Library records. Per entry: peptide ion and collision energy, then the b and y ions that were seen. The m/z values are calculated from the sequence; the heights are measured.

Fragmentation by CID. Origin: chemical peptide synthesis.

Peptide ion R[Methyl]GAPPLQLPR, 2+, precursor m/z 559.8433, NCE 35
175.119 80 y1
228.146 30 b2
247.148 180 b5++
272.172 180 y2
299.183 180 b3
303.690 70 b6++
362.229 50 y6++
367.719 260 b7++
385.256 80 y3
396.235 110 b4
410.756 589 y7++
424.261 70 b8++
446.274 60 y8++
474.785 200 y9++
493.288 20 b5
513.314 80 y4
606.372 200 b6
626.398 40 y5
723.451 150 y6
734.431 549 b7
820.504 539 y7
847.515 999 b8
891.541 220 y8
944.568 120 b9
948.562 639 y9

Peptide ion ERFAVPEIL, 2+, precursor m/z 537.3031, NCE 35
245.186 20 y2
415.214 10 b7++
471.281 999 y4
472.782 210 y8++
504.257 10 b4
603.325 480 b5
829.420 80 b7
942.504 40 b8

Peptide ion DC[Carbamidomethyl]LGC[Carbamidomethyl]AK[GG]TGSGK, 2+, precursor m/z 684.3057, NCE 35
204.134 50 y2
276.065 200 b2
291.166 60 y3
348.188 170 y4
389.149 90 b3
446.170 80 b4
449.235 529 y5
461.724 40 y8++
490.235 90 y9++
510.716 10 b8++
546.777 420 y10++
606.201 150 b5
611.253 60 b11++
626.792 999 y11++
677.238 50 b6
691.373 110 y6
762.410 320 y7
919.376 200 b7
922.441 260 y8
979.463 949 y9
1020.424 120 b8
1077.445 30 b9
1092.547 360 y10
1164.477 60 b10
1221.499 80 b11

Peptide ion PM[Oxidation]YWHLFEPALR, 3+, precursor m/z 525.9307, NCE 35
175.119 50 y1
228.650 50 y4++
245.095 80 b2
288.203 100 y2
293.171 30 y5++
359.240 30 y3
366.152 789 b5++
408.159 20 b3
422.694 390 b6++
423.248 240 y7++
456.293 849 y4
491.777 120 y8++
496.228 180 b7++
560.750 490 b8++
584.817 40 y9++
585.336 480 y5
594.238 30 b4
609.276 40 b9++
644.795 70 b10++
666.348 350 y10++
701.337 20 b11++
731.297 370 b5
732.404 999 y6
739.866 250 y11++
844.381 50 b6
845.488 210 y7
982.547 20 y8
991.449 10 b7
1120.492 20 b8

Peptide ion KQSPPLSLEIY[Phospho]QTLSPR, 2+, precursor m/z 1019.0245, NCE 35
344.193 50 b3
359.204 130 y3
441.246 20 b4
472.288 30 y4
529.258 10 y8++
538.298 10 b5
573.336 50 y5
651.382 60 b6
701.394 70 y6
732.860 10 b12++
738.414 40 b7
750.379 40 y12++
783.384 20 b13++
798.905 130 y13++
847.432 999 y14++
851.499 90 b8
883.442 20 b15++
890.948 150 y15++
944.424 240 y7
954.977 70 y16++
980.541 110 b9
1057.508 140 y8
1093.625 270 b10
1186.550 40 y9
1299.634 200 y10
1336.655 40 b11
1386.667 270 y11
1464.713 30 b12
1499.750 30 y12
1565.761 10 b13
1596.803 120 y13
1678.845 100 b14
1693.856 300 y14
1765.877 60 b15
1780.888 110 y15

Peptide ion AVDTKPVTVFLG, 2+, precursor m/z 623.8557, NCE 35
189.123 20 y2
336.192 90 y3
387.187 40 b4
435.260 20 y4
456.263 20 b9++
515.282 200 b5
529.798 549 b10++
536.308 80 y5
538.803 20 y10++
586.340 999 b11++
588.337 20 y11++
711.404 40 b7
732.429 80 y7
812.451 40 b8
860.524 10 y8
911.520 260 b9
961.572 20 y9
1058.588 260 b10
1076.599 60 y10

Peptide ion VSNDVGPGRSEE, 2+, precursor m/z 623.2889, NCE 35
366.170 20 y7++
416.178 80 b4
473.217 30 y9++
485.241 10 b10++
515.246 240 b5
520.236 70 y4
530.239 140 y10++
549.762 240 b11++
572.267 130 b6
573.755 80 y11++
577.258 150 y5
674.310 380 y6
731.332 999 y7
830.400 220 y8
882.443 40 b9
945.427 70 y9
969.475 40 b10
1098.517 50 b11

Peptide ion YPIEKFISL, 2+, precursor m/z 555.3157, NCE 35
219.134 150 y2
261.123 120 b2
374.207 50 b3
425.258 80 y7++
446.252 30 b7++
473.784 999 y8++
479.286 10 y4
489.768 50 b8++
503.250 50 b4
607.381 100 y5
631.345 70 b5
736.424 240 y6
778.413 40 b6
849.508 350 y7
891.497 270 b7
946.561 80 y8
978.529 50 b8